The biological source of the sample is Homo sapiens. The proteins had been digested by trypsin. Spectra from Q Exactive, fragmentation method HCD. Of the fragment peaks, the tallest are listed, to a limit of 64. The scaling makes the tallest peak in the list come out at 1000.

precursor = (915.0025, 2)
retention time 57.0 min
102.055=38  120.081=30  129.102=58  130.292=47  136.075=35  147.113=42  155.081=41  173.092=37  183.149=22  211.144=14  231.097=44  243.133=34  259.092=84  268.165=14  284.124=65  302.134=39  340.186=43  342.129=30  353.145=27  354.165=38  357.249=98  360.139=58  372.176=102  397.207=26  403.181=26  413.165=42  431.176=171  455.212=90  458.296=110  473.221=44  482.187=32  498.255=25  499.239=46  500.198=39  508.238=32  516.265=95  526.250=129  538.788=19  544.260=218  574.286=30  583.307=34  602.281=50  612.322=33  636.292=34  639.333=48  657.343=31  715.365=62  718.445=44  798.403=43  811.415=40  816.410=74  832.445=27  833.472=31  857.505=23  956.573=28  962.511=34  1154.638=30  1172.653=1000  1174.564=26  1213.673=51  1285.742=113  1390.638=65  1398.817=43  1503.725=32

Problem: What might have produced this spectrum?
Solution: ATQ(deam)ELIPIEDFITPLK
ID confidence: very high, 99%

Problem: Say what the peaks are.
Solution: 102.055 Imm-E; 120.081 Imm-F; 129.102 y1-H2O; 147.113 y1; 155.081 b2-H2O; 173.092 b2; 183.149 int IP-CO; 211.144 int IP; 231.097 int TQ(deam); 243.133 int EL; 259.092 int Q(deam)E; 284.124 b3-H2O; 302.134 b3; 340.186 int PIE; 342.129 int TQ(deam)E-H2O; 354.165 int Q(deam)EL-H2O; 357.249 y3; 360.139 int TQ(deam)E; 372.176 int Q(deam)EL; 403.181 a4; 413.165 b4-H2O; 431.176 b4; 455.212 int PIED; 458.296 y4; 473.221 int TQ(deam)EL; 516.265 a5; 526.250 b5-H2O; 544.260 b5; 602.281 int PIEDF; 639.333 b6-H2O; 657.343 b6; 715.365 int PIEDFI; 718.445 y6; 833.472 y7; 962.511 y8; 1154.638 y10-H2O; 1172.653 y10; 1285.742 y11; 1398.817 y12

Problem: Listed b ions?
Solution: b2, b3, b4, b5 and b6.

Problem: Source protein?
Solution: Large ribosomal subunit protein mL40 (MRPL40, Q9NQ50), residues 78 to 93.

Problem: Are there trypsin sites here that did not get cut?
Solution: None present.

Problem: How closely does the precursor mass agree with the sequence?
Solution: +1.9 ppm, based on a calculated m/z of 915.0008.